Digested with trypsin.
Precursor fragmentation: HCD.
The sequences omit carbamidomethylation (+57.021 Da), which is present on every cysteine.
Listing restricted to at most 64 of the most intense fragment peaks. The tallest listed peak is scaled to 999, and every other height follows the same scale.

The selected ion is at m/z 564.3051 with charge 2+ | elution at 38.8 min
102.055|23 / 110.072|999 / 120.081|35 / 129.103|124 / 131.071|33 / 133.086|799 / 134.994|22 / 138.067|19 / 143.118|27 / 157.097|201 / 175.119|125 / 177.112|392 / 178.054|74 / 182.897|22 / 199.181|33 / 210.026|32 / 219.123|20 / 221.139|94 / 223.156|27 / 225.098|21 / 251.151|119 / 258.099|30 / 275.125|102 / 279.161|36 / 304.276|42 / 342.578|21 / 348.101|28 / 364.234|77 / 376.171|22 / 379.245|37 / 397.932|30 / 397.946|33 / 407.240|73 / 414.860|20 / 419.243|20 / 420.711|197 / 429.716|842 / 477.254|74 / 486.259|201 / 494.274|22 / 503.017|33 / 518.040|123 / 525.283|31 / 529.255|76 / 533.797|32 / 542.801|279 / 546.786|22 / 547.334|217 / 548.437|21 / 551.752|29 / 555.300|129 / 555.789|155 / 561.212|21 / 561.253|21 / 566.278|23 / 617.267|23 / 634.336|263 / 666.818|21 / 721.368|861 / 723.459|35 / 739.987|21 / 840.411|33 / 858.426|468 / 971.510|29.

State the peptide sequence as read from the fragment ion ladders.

Precursor m/z = 564.3051, charge = 2+, neutral mass = 1126.596 Da.

y ions in order from the C-terminus, measured from water plus a proton (19.018):
y1 175.119: +156.101 = R
y3 419.243: +244.124 = a gap that may be F + P, or L/I + M (this step gives no order)
y5 634.336: +215.093 = a gap that may be N + T, or Q + S (this step gives no order)
y6 721.368: +87.032 = S
y7 858.426: +137.058 = H
y8 971.510: +113.084 = L/I
MH+ exceeds the last y ion by 156.09, corresponding to a gap that may be R, or G + V (this step gives no order)

Starting from a proton (1.007), the b series reads from the N-terminus:
b 157.097: +156.090 = a gap that may be R, or G + V (this step gives no order)
b 407.240: +250.143 = a gap that may be H + L/I (this step gives no order)
b 494.274: +87.034 = S
b 840.411: +346.137 = unidentified residues
Remaining mass between the last b ion and MH+ - H2O: 269.18 = a gap that may be L/I + R (this step gives no order)

Across the two ladders, b 840.411 to the complement of y 419.243: 131.04 = M
Across the two ladders, b 840.411 to the complement of y 175.119: 113.08 = L/I

Partial sequence: <gap 156.090>LHS<gap 215.093>MLR. L is written for L/I.

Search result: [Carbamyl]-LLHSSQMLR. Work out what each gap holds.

- [Carbamyl]-L: calculated 156.090, observed 156.090
- SQ: calculated 215.091, observed 215.093
Peptide mass: 1126.592 Da (calculated).

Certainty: 0.99
Matched peaks:
110.072,H immonium
129.103,a1
157.097,b1
175.119,y1
223.156,int(LH-CO)
225.098,int(HS)
251.151,int(LH)
379.245,a3
407.240,b3
419.243,y3
429.716,y7^2
486.259,y8^2
494.274,b4
555.300,p-H2O^2
555.789,p-NH3^2
634.336,y5
721.368,y6
840.411,b7
858.426,y7
971.510,y8